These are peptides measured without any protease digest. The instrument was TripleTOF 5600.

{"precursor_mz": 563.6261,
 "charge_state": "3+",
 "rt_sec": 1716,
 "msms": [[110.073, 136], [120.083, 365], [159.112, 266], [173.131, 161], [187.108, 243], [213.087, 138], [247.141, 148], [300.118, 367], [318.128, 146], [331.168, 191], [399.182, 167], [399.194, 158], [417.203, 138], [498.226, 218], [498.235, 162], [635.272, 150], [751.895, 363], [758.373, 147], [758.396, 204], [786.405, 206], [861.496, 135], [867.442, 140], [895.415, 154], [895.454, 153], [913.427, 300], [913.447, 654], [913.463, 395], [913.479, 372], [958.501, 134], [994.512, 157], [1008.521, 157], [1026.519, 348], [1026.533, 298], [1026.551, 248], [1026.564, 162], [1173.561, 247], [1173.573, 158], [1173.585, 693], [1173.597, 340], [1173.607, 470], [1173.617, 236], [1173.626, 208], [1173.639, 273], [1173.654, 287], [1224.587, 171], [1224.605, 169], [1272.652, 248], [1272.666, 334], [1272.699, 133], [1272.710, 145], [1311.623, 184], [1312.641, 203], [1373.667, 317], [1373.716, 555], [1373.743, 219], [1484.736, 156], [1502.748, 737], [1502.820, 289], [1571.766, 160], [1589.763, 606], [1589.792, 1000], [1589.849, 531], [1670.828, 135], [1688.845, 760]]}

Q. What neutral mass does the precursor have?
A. Taking the proton mass 1.00728 off the m/z and then multiplying by 3 gives 1687.856 Da.

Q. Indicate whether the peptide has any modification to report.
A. No, none to report.

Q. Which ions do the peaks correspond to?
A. 913.447 y7, 1026.533 y8, 1173.607 y9, 1272.666 y10, 1373.716 y11, 1502.748 y12, 751.895 y12(2+), 1589.792 y13, 187.108 b2, 417.203 b4, 895.454 y7-H2O, 1008.521 y8-H2O, 1484.736 y12-H2O, 1571.766 y13-H2O, 786.405 y13-H2O(2+), 399.182 b4-H2O, 758.396 b7-H2O, 159.112 a2, 1688.845 p, 300.118 internal SET-H2O, 318.128 internal SET, 498.226 internal PRED, 110.073 immonium H, 120.083 immonium F

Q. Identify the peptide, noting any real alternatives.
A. VSETVFLPREDHLF [0.99]

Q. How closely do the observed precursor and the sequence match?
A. That is an error of -0.3 ppm, since the calculated m/z is 563.6263.

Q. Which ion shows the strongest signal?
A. The m/z 1589.792 peak is y13, meaning the last 13 residues (SETVFLPREDHLF), charge 1+.